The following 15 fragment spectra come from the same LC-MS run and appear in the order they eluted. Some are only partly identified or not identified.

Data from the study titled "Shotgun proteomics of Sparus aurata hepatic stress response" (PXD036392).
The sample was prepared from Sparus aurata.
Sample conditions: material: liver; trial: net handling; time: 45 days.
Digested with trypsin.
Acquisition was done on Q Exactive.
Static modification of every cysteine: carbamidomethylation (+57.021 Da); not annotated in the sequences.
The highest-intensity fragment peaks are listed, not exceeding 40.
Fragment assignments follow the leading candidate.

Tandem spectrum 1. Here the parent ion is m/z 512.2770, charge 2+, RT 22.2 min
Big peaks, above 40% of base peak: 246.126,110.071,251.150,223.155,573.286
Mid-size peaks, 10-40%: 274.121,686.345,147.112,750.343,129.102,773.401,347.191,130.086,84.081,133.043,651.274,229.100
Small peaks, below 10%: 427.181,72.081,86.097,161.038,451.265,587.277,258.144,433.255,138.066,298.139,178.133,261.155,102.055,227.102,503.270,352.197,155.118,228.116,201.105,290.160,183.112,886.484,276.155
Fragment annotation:
  147.11 y1+ +K
  276.16 y2+ +E
  347.19 y3+ +A
  573.29 y5+ +PE
  773.40 y7+ +TV
  886.48 y8+ +L
  251.15 b2+ +HL
  352.20 b3+ +T
  451.27 b4+ +V
  129.10 y1-H2O+
  130.09 y1-NH3+
  258.14 y2-H2O+
  433.26 b4-H2O+
  223.16 a2+
  503.27 parent-H2O++
  227.10 int. PE
  298.14 int. PEA
  427.18 int. PEAE
  72.08 imm V
  84.08 imm K-NH3
  86.10 imm L/I
  102.06 imm E
  110.07 imm H
Putative peptide: HLTVPEAEK (prob. 0.99)
Theoretical neutral mass: 1022.5397 Da | Residues the ladder does not order: P5-E6

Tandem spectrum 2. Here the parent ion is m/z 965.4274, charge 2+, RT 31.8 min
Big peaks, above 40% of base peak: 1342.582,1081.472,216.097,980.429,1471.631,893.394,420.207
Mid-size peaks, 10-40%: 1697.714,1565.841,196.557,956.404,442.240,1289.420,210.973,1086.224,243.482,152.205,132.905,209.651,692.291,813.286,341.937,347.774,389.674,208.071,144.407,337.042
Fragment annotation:
  420.21 y4+
  893.39 y9+
  980.43 y10+ +S
  1081.47 y11+ +T
  1342.58 y13+ +FN
  1471.63 y14+ +E
  216.10 b2+ +SQ
  1697.71 y17-NH3+
Putative peptide: SQSGVEFNTSGSNNTDTGK (prob. 0.90)
Theoretical neutral mass: 1928.8348 Da | Residues the ladder does not order: S1-Q2, S3-V5, F7-N8, G11-T15, D16-K19

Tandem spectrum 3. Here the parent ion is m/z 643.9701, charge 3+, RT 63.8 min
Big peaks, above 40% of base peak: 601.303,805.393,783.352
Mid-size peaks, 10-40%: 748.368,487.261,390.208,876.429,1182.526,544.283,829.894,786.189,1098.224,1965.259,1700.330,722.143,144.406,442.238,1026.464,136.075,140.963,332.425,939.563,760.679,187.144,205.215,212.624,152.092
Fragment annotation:
  390.21 y4+
  487.26 y5+ +P
  544.28 y6+ +G
  601.30 y7+ +G
  748.37 y8+ +F
  805.39 y9+ +G
  876.43 y10+ +A
  829.89 y16++
  1182.53 b11+
  783.35 int. PNRNWD
Putative peptide: GVDPNRNWDAGFGGPGASR (prob. 0.90)
Theoretical neutral mass: 1928.8878 Da | Residues the ladder does not order: G1-D3, P4-D9, G16-R19

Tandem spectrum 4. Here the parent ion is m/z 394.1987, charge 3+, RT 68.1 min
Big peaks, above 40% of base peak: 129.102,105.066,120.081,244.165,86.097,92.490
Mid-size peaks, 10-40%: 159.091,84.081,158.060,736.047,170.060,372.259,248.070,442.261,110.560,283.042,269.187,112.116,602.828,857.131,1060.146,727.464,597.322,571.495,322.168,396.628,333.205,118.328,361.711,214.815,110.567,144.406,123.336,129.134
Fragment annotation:
  244.17 y2+ +PK
  372.26 y3+ +K
  248.07 b2+ +SC
  129.10 y1-H2O+
  84.08 imm K-NH3
  86.10 imm L/I
  120.08 imm F
  159.09 imm W
Putative peptide: SCWFDIKPK (prob. 0.90)
Theoretical neutral mass: 1179.5747 Da | Residues the ladder does not order: S1-C2, W3-I6, P8-K9

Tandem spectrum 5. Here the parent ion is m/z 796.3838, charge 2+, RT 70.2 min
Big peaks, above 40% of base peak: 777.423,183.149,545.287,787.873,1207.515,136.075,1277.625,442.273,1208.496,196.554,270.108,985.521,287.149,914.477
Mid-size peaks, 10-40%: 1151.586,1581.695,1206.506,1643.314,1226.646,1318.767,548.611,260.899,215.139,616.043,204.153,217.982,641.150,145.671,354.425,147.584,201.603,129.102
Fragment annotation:
  442.27 y4+
  777.42 y7+ +YAT
  914.48 y8+ +H
  985.52 y9+ +A
  1277.63 y11+ +YE
  287.15 a2+
  787.87 parent-NH3++
  136.08 imm Y
Putative peptide: QWYEAHYATPLGR (prob. 0.90)
Theoretical neutral mass: 1590.7579 Da | Residues the ladder does not order: Q1-W2, Y3-E4, Y7-T9, P10-R13

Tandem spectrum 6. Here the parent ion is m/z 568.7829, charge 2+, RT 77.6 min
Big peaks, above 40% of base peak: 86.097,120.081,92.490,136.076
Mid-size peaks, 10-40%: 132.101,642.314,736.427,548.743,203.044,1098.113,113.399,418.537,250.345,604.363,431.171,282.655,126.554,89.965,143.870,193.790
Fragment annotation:
  132.10 y1+ +L
  642.31 b5+
  86.10 imm L/I
  120.08 imm F
Putative peptide: QRIDEFESL (prob. 0.70) or QRIDEFESI (prob. 0.15)
The sequence fits with Ile and with Leu.

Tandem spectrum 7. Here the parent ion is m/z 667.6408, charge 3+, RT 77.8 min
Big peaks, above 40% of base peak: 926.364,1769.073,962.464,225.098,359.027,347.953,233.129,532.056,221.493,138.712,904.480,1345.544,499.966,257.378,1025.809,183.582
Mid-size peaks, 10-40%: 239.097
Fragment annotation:
  962.46 y7+
  225.10 b2+ +SH
  926.36 b7+
Putative peptide: SHWQEEELPYQYTYK (prob. 0.60) or something else (prob. 0.40)

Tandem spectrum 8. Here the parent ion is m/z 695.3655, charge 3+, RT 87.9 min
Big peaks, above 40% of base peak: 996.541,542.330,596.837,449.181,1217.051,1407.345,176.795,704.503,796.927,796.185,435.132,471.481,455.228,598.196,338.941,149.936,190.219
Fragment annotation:
  542.33 y5+
  996.54 y10+
  596.84 y12++ +PV
  435.13 b3-NH3+
Putative peptide: QYCVILDPVGPDGKPQLGK (prob. 0.60) or something else (prob. 0.40)

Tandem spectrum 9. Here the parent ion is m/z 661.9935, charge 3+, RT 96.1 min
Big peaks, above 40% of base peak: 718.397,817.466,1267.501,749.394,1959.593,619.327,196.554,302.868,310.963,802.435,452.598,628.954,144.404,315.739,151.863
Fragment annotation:
  619.33 y5+
  718.40 y6+ +V
  817.47 y7+ +V
  749.39 b8+
Putative peptide: VHSPSGALEECVVTELEK (prob. 0.60) or something else (prob. 0.40)

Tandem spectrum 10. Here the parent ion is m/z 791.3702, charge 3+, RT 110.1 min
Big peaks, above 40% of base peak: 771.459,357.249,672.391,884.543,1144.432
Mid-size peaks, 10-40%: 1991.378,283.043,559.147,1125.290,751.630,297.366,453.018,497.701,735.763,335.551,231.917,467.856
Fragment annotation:
  357.25 y3+ +PIK
  672.39 y6+ +SLD
  771.46 y7+ +V
  884.54 y8+ +L
  1144.43 b9+
Putative peptide: YKGDEDCFEESQLVSLDPIK (prob. 0.90)
Theoretical neutral mass: 2371.0890 Da | Residues the ladder does not order: Y1-E9, E10-Q12, S15-D17, P18-K20

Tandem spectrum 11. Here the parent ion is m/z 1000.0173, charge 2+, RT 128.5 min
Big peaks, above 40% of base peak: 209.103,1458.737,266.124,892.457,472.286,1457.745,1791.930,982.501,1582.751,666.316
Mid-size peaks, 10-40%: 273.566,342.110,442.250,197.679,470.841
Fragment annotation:
  892.46 y8+
  209.10 b2+ +AH
  266.12 b3+ +G
  666.32 b7+
Putative peptide: AHGTGELTNLLNSICTAVK (prob. 0.60) or something else (prob. 0.40)

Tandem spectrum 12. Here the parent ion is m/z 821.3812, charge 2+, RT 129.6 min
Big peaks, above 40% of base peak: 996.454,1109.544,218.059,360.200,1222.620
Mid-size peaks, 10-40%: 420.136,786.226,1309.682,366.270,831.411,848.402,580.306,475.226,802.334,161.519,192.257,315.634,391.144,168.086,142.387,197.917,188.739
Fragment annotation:
  360.20 y3+ +NAR
  475.23 y4+ +D
  996.45 y8+
  1109.54 y9+ +L
  1222.62 y10+ +L
  218.06 b2+ +GC
  420.14 b4+ +MA
Putative peptide: GCMALLCFTLDNAR (prob. 0.90)
Theoretical neutral mass: 1640.7473 Da | Residues the ladder does not order: G1-C2, M3-A4, C7-L10, N12-R14

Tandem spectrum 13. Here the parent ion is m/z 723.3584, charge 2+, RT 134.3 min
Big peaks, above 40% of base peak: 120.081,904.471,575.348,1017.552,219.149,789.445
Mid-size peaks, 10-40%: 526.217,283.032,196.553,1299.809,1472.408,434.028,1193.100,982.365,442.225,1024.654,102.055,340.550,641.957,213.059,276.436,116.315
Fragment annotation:
  575.35 y5+
  789.45 y7+ +VD
  904.47 y8+ +D
  1017.55 y9+ +L
  102.06 imm E
Putative peptide: [Acetyl]-AEGELDVDSLISR (prob. 0.90)
Theoretical neutral mass: 1444.7046 Da | Residues the ladder does not order: A1-E4, V7-D8, S9-R13

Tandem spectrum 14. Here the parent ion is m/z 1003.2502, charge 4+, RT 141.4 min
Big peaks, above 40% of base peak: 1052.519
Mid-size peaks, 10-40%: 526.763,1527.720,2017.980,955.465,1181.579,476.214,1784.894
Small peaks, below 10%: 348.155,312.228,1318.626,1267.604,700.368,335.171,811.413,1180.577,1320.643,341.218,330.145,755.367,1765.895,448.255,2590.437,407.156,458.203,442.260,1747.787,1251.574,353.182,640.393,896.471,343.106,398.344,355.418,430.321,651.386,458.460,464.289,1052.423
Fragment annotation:
  651.39 y5+
  811.41 y6+ +C
  955.47 y8+ +GS
  1052.52 y9+ +P
  526.76 y9++
  1180.58 y10+ +Q
  1267.60 y11+ +S
  1527.72 y13+ +PY
  312.23 b3+ +VLV
  700.37 b6+ +QME
  2017.98 b17+
  755.37 y13-H2O++
  330.15 int. PYS-H2O
  341.22 int. LVQ
  348.16 int. PYS
  353.18 int. PAPS
  476.21 int. PYSQ
  1181.58 y10+ isotope
Putative peptide: VLVQMEPSESYEVIHYIPAPSLPYSQPGSCYTLVR (prob. 0.90)
Theoretical neutral mass: 4008.9642 Da | Residues the ladder does not order: V1-V3, Q4-E6, P7-I17, P18-L22, P23-Y24, G28-S29, Y31-R35

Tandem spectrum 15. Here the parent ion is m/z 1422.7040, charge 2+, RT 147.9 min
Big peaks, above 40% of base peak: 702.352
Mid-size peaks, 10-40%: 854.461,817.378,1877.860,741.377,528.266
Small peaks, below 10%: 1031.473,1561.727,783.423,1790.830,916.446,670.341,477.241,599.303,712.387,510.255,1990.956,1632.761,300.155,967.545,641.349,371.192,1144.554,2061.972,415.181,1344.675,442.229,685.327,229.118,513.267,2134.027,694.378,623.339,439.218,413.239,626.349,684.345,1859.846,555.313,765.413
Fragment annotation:
  477.24 y4+
  702.35 y7+ +PGA
  817.38 y8+ +D
  916.45 y9+ +V
  1031.47 y10+ +D
  1144.55 y11+ +L
  1344.68 y13+ +SL
  1561.73 y15+ +GC
  1632.76 y16+ +A
  1790.83 y18+ +GT
  1877.86 y19+ +S
  1990.96 y20+ +I
  2061.97 y21+ +A
  229.12 b2+ +EV
  528.27 b5+ +IDA
  641.35 b6+ +I
  712.39 b7+ +A
  783.42 b8+ +A
  854.46 b9+ +A
  967.55 b10+ +I
  684.35 y7-H2O+
  685.33 y7-NH3+
  1859.85 y19-H2O+
  439.22 b4-H2O+
  510.26 b5-H2O+
  623.34 b6-H2O+
  694.38 b7-H2O+
  765.41 b8-H2O+
  300.16 int. IDA
  371.19 int. DAIA
  413.24 int. IDAI
Putative peptide: EVIDAIAAAISGTAGCSLLDVDPGASTNR (prob. 0.99)
Theoretical neutral mass: 2843.3971 Da | Residues the ladder does not order: E1-V2, I3-A5, G12-T13, G15-C16, S17-L18, P23-A25, S26-R29